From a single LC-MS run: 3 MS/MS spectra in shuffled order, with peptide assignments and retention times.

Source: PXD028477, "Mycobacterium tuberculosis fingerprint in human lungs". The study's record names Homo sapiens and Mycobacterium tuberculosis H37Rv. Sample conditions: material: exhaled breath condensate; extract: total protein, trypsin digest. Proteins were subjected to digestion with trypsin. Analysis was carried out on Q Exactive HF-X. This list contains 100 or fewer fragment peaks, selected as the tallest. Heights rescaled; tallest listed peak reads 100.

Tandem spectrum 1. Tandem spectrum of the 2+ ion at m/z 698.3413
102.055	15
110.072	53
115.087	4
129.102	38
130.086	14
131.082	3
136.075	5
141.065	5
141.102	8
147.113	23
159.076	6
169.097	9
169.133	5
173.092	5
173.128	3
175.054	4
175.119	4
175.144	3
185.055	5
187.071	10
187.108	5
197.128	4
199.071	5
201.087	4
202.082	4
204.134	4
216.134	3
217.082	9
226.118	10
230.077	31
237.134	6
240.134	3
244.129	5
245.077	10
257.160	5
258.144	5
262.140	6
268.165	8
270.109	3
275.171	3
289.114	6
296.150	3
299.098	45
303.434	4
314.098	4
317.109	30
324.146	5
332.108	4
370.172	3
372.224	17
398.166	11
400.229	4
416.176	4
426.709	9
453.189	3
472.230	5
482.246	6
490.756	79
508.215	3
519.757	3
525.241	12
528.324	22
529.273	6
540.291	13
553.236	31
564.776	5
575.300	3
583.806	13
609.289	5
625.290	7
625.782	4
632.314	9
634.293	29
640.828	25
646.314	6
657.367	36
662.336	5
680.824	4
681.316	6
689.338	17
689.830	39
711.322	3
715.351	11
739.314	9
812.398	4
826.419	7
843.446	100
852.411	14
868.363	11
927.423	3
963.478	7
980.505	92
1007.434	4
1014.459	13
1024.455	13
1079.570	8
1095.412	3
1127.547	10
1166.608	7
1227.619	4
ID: DNSVHWERPQK, almost certain
Peak labels: 147.113 [y1 +K], 275.171 [y2 +Q], 372.224 [y3 +P], 528.324 [y4 +R], 657.367 [y5 +E], 843.446 [y6 +W], 980.505 [y7 +H], 490.756 [y7^2+], 1079.570 [y8 +V], 540.291 [y8^2+], 1166.608 [y9 +S], 583.806 [y9^2+], 640.828 [y10^2+ +N], 230.077 [b2 +DN], 317.109 [b3 +S], 416.176 [b4 +V], 553.236 [b5 +H], 739.314 [b6 +W], 868.363 [b7 +E], 1024.455 [b8 +R], 625.290 [b10^2+ +PQ], 129.102 [y1-H2O], 130.086 [y1-NH3], 257.160 [y2-H2O], 258.144 [y2-NH3], 826.419 [y6-NH3], 963.478 [y7-NH3], 482.246 [y7-NH3^2+], 632.314 [y10-NH3^2+], 299.098 [b3-H2O], 398.166 [b4-H2O], 1007.434 [b8-NH3], 202.082 [a2], 289.114 [a3], 525.241 [a5], 711.322 [a6], 689.338 [precursor-H2O^2+], 689.830 [precursor-NH3^2+], 169.097 [int(SV-H2O)], 187.108 [int(SV)], 226.118 [int(PQ)], 237.134 [int(VH)], 296.150 [int(HW-CO)], 324.146 [int(HW)], 453.189 [int(HWE)], 472.230 [int(WER)], 609.289 [int(HWER)], 102.055 [imm E], 110.072 [imm H]
RT: 15.8 min

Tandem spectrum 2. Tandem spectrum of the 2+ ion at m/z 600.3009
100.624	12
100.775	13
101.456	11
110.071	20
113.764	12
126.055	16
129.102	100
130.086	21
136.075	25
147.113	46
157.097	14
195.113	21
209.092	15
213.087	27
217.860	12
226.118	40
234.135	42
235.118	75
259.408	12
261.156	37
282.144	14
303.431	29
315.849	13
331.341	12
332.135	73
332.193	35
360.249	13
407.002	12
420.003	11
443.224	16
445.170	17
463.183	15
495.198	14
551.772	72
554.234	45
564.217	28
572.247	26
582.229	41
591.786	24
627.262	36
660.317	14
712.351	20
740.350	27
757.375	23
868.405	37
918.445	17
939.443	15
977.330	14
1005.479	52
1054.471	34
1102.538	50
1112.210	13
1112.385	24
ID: PPSSEELQANK, almost certain
Peak labels: 147.113 [y1 +K], 261.156 [y2 +N], 332.193 [y3 +A], 918.445 [y8], 1005.479 [y9 +S], 1102.538 [y10 +P], 551.772 [y10^2+], 195.113 [b2 +PP], 282.144 [b3 +S], 627.262 [b6 +SEE], 740.350 [b7 +L], 868.405 [b8 +Q], 939.443 [b9 +A], 129.102 [y1-H2O], 130.086 [y1-NH3], 443.224 [y4-NH3], 712.351 [a7], 591.786 [precursor-NH3^2+]
RT: 49.5 min

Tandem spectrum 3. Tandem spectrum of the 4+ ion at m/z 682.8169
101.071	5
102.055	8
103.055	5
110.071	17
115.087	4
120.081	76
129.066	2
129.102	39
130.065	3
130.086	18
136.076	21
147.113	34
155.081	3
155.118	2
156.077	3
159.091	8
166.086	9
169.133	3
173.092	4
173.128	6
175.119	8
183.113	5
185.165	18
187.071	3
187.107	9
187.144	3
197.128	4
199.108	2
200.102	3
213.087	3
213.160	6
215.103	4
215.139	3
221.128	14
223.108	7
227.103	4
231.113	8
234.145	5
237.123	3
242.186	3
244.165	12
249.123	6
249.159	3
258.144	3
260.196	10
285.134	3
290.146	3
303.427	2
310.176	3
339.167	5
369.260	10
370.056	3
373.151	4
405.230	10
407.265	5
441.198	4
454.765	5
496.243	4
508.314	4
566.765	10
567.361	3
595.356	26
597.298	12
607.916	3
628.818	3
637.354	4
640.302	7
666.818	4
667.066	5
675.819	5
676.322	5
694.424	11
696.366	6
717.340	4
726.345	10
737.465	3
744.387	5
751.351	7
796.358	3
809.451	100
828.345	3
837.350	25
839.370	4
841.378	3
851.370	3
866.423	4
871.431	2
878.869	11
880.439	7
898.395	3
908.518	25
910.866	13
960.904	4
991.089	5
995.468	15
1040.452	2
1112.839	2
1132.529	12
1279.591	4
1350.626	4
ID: LVRPEVDVM(ox)C(cys)TAFHDNEETFLK, highly likely
Peak labels: 147.113 [y1 +K], 260.196 [y2 +L], 407.265 [y3 +F], 508.314 [y4 +T], 637.354 [y5 +E], 880.439 [y7 +NE], 995.468 [y8 +D], 1132.529 [y9 +H], 566.765 [y9^2+], 1279.591 [y10 +F], 640.302 [y10^2+], 1350.626 [y11 +A], 675.819 [y11^2+], 726.345 [y12^2+ +T], 837.350 [y13^2+ +C(cys)], 910.866 [y14^2+ +M(ox)], 839.370 [y20^3+], 213.160 [b2 +LV], 369.260 [b3 +R], 595.356 [b5 +PE], 694.424 [b6 +V], 809.451 [b7 +D], 405.230 [b7^2+], 908.518 [b8 +V], 454.765 [b8^2+], 129.102 [y1-H2O], 130.086 [y1-NH3], 242.186 [y2-H2O], 310.176 [y5-H2O^2+], 666.818 [y11-H2O^2+], 717.340 [y12-H2O^2+], 828.345 [y13-H2O^2+], 878.869 [y14-CH4SO^2+], 185.165 [a2], 567.361 [a5], 155.081 [int(TA-H2O)], 173.092 [int(TA)], 187.107 [int(VD-CO)], 199.108 [int(PE-CO)], 215.103 [int(VD)], 221.128 [int(TF-CO)], 227.103 [int(PE)], 231.113 [int(TF-H2O)], 249.123 [int(TF)], 285.134 [int(FH)], 370.056 [int(M(ox)C(cys))], 441.198 [int(PEVD)], 102.055 [imm E], 110.071 [imm H], 120.081 [imm F], 676.322 [y11^2+ isotope]
RT: 41.3 min